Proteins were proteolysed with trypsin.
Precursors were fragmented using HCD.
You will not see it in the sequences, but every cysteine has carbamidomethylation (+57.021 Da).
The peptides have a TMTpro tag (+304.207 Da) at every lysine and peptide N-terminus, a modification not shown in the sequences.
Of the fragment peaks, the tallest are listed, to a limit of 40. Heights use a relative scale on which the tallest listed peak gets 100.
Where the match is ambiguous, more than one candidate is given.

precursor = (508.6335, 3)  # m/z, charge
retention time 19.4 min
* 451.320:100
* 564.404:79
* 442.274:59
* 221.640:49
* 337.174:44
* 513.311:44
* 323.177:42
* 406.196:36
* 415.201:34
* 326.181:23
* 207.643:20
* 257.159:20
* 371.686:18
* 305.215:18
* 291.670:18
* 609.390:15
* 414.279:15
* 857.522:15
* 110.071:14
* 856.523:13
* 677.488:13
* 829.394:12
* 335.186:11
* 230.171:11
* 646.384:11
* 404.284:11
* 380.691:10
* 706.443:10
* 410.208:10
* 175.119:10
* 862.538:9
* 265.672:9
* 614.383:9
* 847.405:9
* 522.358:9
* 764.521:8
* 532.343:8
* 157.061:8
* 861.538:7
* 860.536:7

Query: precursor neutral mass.
The m/z less the proton mass (1.00728), all multiplied by 3, is 1522.879 Da.

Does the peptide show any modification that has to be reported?
Nope.

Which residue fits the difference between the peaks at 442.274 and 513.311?
A gap of 71.037 fits alanine (A), residue mass 71.037.

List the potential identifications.
HACSSIIK [0.99]

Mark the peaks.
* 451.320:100 y1
* 564.404:79 y2
* 442.274:59 b1
* 221.640:49 b1^2
* 337.174:44 b3^2
* 513.311:44 b2
* 323.177:42 unknown
* 406.196:36 unknown
* 415.201:34 b5-18^2
* 326.181:23 unknown
* 207.643:20 unknown
* 257.159:20 b2^2
* 371.686:18 b4-18^2
* 305.215:18 tag ion
* 291.670:18 unknown
* 609.390:15 unknown
* 414.279:15 a1
* 857.522:15 unknown
* 110.071:14 Imm-H
* 856.523:13 unknown
* 677.488:13 y3
* 829.394:12 b5-18
* 335.186:11 unknown
* 230.171:11 unknown
* 646.384:11 unknown
* 404.284:11 unknown
* 380.691:10 b4^2
* 706.443:10 unknown
* 410.208:10 unknown
* 175.119:10 unknown
* 862.538:9 unknown
* 265.672:9 unknown
* 614.383:9 unknown
* 847.405:9 b5
* 522.358:9 unknown
* 764.521:8 y4
* 532.343:8 unknown
* 157.061:8 unknown
* 861.538:7 unknown
* 860.536:7 unknown

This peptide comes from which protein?
Exportin-5 (XPO5, Q9HAV4), residues 603 to 610.